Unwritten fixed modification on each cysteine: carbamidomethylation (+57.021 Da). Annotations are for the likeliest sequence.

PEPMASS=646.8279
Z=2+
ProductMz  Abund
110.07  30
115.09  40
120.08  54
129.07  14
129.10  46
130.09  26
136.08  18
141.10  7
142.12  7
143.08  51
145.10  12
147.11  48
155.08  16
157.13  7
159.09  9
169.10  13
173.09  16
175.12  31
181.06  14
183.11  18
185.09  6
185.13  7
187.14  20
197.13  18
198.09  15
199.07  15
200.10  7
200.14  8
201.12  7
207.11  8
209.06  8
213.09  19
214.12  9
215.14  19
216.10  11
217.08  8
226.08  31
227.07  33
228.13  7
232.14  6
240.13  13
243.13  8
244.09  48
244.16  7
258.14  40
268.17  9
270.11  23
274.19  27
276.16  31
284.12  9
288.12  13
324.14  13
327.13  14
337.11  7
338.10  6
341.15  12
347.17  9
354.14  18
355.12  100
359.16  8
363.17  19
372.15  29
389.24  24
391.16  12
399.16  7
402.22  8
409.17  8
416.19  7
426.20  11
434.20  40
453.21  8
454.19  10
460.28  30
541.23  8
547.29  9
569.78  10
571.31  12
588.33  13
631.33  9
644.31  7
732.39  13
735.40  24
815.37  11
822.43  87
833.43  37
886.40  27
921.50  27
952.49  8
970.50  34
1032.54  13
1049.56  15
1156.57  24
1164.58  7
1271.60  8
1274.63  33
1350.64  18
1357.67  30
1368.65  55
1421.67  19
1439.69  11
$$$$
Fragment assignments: y1 +K (147.11), y2 +E (276.16), y3 +I (389.24), y4 +A (460.28), y5 +Q (588.33), y6 +F (735.40), y7 +S (822.43), y8 +V (921.50), y9 +Q (1049.56), y10 +D (1164.58), b2 +QD (244.09), b3 +Q (372.15), y1-H2O (129.10), y1-NH3 (130.09), y2-H2O (258.14), y5-NH3 (571.31), y9-NH3 (1032.54), b2-H2O (226.08), b2-NH3 (227.07), b3-H2O (354.14), b3-NH3 (355.12), b4-H2O (453.21), b4-NH3 (454.19), b5-NH3 (541.23), b7-H2O (815.37), b8-H2O (886.40), a2 (216.10), AI-CO internal (157.13), AI internal (185.13), QA internal (200.10), QV-CO internal (200.14), IE-CO internal (215.14), QV internal (228.13), IE internal (243.13), FQA internal (347.17), SFQ internal (363.17), SFQA internal (434.20), Imm-F (120.08)
Best hit: QDQVSFQAIEK, probability 99%
Monoisotopic mass: 1291.6408 Da | Bonds covered: 10 of 10 | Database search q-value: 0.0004 | Measured neutral mass: 1291.641 Da

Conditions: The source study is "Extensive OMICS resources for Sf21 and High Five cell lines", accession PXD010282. The study covers Spodoptera frugiperda and Trichoplusia ni. Experimental condition: strain: Sf21; material: cells; extract: tryptic peptides, high pH reversed-phase prefractionated; method: MaxQuant Andromeda peak list, HCD FTMS. Proteins were digested with trypsin. Processing: isotope clusters collapsed and converted to charge 1; other peaks left as measured.